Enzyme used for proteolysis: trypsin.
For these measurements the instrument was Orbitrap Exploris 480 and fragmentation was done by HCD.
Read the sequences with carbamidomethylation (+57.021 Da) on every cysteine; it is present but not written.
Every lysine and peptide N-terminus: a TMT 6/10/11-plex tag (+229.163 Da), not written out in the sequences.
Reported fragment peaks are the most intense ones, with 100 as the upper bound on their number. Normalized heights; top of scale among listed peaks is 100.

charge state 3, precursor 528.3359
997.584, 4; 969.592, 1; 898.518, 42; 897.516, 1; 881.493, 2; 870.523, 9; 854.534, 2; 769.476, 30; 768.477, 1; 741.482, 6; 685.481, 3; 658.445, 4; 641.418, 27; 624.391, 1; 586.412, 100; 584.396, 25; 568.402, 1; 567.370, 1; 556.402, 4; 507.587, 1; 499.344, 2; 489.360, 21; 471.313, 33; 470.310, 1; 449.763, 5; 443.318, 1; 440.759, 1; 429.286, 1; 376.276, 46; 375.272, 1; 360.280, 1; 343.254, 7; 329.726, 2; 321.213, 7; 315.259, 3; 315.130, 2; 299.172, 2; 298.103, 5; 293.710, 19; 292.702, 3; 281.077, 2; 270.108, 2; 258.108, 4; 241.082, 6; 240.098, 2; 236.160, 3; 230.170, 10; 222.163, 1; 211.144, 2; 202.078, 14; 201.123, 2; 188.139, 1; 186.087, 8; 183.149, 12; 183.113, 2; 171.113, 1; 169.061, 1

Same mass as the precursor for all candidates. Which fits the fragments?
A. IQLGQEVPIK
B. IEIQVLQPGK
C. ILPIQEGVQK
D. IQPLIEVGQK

Chosen: A (IQLGQEVPIK). Matched b and y ion counts: 12 for A, 2 for B, 2 for C and 3 for D.

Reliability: very strong
Fragment annotation: 171.11 = int. LG; 183.15 = int. PI-CO; 186.09 = int. GQ; 211.14 = int. PI; 230.17 = whole tag; 240.10 = int. QE-H2O; 258.11 = int. QE; 293.71 = y3^2; 299.17 = int. QLG; 315.13 = int. GQE; 315.26 = a1; 343.25 = b1; 376.28 = y1; 443.32 = a2; 471.31 = b2; 489.36 = y2; 556.40 = a3; 567.37 = b3-NH3; 568.40 = y3-H2O; 584.40 = b3; 586.41 = y3; 624.39 = b4-NH3; 641.42 = b4; 685.48 = y4; 741.48 = a5; 769.48 = b5; 870.52 = a6; 881.49 = b6-NH3; 898.52 = b6; 969.59 = a7; 997.58 = b7